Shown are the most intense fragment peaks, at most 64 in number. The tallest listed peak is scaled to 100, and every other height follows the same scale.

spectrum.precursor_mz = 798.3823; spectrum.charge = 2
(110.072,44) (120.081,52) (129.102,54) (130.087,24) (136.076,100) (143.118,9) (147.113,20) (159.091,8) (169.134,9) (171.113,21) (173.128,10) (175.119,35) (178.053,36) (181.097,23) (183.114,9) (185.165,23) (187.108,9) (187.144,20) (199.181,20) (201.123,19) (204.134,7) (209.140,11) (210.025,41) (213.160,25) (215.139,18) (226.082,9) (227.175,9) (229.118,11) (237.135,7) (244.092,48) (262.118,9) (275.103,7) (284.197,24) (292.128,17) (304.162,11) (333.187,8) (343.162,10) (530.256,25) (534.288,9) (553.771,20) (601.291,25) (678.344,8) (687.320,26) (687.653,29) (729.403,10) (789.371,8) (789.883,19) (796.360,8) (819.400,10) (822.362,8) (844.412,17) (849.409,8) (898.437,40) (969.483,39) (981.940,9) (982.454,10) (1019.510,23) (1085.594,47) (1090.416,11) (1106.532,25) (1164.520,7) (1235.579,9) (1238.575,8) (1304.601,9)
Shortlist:
1) FGGVEHAGYGLGFER (99%)
PTMs: none
Molecular formula: C73H102N20O21
Error: -1.7 ppm
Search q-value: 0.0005
Neutral mass: 1594.750 Da
Residues the ladder does not order: F1-G3, G8-Y9, G10-F13
Peaks accounted for:
110.072 Imm-H
120.081 Imm-F
136.076 Imm-Y
175.119 y(1)
262.118 b(3)
292.128 int. AGY
304.162 y(2)
343.162 int. GGVE
553.771 y(10)^2
678.344 y(6)
687.320 y(13)-H2O^2
789.371 prec-H2O^2
898.437 y(8)
969.483 y(9)
1106.532 y(10)
1235.579 y(11)

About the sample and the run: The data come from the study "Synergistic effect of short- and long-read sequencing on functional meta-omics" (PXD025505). Sample details: organism: human gut metagenome; material: feces; clinical group: healthy; extract: protein fraction from sequential DNA/RNA/protein extraction, in-gel tryptic digest. Protease: trypsin. Acquisition instrument: Q Exactive HF.